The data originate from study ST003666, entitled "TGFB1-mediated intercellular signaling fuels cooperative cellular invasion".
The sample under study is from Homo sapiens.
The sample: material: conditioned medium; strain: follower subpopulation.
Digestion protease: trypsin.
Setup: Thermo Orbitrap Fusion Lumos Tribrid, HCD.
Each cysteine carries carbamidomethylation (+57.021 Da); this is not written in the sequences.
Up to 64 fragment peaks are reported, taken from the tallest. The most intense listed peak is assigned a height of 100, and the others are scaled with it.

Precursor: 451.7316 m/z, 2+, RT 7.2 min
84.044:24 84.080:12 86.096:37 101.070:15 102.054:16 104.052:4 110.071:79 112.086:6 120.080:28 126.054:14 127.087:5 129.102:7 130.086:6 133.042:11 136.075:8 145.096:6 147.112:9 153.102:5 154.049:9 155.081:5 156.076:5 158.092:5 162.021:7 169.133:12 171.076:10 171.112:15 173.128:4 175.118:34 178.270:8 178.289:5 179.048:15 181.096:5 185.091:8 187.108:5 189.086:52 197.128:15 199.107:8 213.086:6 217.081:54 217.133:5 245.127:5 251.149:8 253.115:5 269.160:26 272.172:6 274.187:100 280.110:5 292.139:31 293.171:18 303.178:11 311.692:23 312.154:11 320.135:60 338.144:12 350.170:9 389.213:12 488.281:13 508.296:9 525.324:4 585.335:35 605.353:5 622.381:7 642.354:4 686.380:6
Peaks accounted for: 175.118 -> y1 +R, 274.187 -> y2 +V, 389.213 -> y3 +D, 488.281 -> y4 +V, 585.335 -> y5 +P, 293.171 -> y5++, 686.380 -> y6 +T, 217.081 -> b2 +SE, 158.092 -> y1-NH3, 189.086 -> a2, 312.154 -> internal-PVD, 84.044 -> imm(E-H2O), 102.054 -> imm(E), 112.086 -> imm(R-NH3)
Peptide candidates:
#1 SETPVDVR (high, 99%)
Formula: C37H63N11O15 | Mass error: -2.1 ppm | Explained intensity: 38% | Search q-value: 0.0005 | Protein match: Amyloid beta precursor like protein 2 (APLP2, Q06481) | Taxon: Homo sapiens